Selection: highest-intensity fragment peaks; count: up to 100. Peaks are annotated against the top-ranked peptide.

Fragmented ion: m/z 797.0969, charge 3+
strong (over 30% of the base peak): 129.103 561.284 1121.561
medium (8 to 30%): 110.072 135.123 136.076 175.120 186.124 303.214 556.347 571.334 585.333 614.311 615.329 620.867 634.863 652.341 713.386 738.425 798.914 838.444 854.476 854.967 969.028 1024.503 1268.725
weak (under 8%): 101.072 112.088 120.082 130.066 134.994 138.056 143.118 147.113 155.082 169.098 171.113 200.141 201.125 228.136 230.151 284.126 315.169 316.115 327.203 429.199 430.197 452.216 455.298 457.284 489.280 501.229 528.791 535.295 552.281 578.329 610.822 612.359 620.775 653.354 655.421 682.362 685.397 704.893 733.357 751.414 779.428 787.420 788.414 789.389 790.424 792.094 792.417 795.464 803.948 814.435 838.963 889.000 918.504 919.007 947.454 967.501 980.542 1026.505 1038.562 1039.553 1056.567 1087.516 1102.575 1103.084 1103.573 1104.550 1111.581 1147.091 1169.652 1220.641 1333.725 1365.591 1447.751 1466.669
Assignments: y10 (1121.56), y10^2 (561.28), b7 (713.39), b12 (1268.73), y1 (175.12), b12^2 (634.86), y5 (652.34), b11^2 (585.33), y9 (1024.50), b2 (186.12), y7 (838.44), y2 (303.21), b6 (614.31), Imm-Y (136.08), b10^2 (528.79), internal KNLV (455.30), internal TK (230.15), b8 (814.44), internal PGE (284.13), internal NL (228.14), y14-H2O^2 (779.43), y14^2 (788.41), internal NL-CO (200.14), b4 (430.20), b11 (1169.65), y10-NH3 (1104.55), y4 (489.28), internal PG (155.08), y10-H2O^2 (552.28), y11 (1220.64), y20^2 M+1 (1103.08), y11^2 (610.82), internal NLV (327.20), y8 (967.50), b10 (1056.57), b3 (315.17), y6 (751.41), y15^2 (838.96), b2-NH3 (169.10), internal VT (201.13), internal EDAL (429.20), Imm-R-NH3 (112.09), y13 (1447.75), b5 (501.23), y12 (1333.73), internal EDA (316.12), b10-H2O (1038.56), b10-NH3 (1039.55), y18^2 (980.54), y20^2 (1102.58)
Hits:
- GKEDALVTKNLVPGESVYGEKR, secure, 99%
Mods: none | Calculated mass: 2388.2649 Da | Explained intensity: 62% | Bonds covered: 19 of 21 | Protein: rRNA 2'-O-methyltransferase fibrillarin (FBL, P22087) | Taxon: Homo sapiens | Stretches of unproven order: G1-K2, G19-E20

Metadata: Sample: Homo sapiens. Proteins were digested with trypsin. Fragmented using HCD.